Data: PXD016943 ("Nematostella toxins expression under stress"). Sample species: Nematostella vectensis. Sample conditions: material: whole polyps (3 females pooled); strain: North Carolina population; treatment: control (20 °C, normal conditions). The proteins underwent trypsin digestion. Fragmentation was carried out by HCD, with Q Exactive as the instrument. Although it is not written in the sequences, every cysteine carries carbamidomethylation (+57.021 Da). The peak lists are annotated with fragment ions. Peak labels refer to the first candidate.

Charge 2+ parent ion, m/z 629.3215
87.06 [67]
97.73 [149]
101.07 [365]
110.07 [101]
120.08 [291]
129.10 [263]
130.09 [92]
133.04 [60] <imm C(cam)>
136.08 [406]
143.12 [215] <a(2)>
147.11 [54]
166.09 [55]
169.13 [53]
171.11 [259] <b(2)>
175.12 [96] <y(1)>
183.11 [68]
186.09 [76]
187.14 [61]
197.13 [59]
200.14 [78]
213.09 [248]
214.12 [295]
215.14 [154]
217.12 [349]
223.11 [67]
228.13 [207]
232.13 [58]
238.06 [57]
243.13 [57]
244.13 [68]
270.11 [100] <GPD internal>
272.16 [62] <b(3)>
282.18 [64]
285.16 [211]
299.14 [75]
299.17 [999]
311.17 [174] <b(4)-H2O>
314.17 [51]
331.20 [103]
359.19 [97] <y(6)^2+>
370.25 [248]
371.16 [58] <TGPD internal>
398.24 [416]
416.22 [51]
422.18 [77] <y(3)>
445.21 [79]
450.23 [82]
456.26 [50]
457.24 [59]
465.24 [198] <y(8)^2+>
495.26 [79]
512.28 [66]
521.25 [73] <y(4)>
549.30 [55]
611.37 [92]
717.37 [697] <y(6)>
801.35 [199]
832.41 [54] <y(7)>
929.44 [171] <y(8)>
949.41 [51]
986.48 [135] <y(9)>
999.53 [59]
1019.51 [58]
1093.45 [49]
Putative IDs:
- GLTGPDPVVCSR (confidence 0.99)
Mods: only the fixed ones
Molecular formula: C52H88N16O18S
Monoisotopic mass: 1256.6183 Da
Intensity explained: 27%
Backbone bonds with an ion: 8 of 11
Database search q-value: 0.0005
From protein: DJ-1/PfpI domain-containing protein (NEMVEDRAFT_v1g190290, A7SJ12)
Protein positions: 40-51
Species: Nematostella vectensis
Neutral mass: 1256.628 Da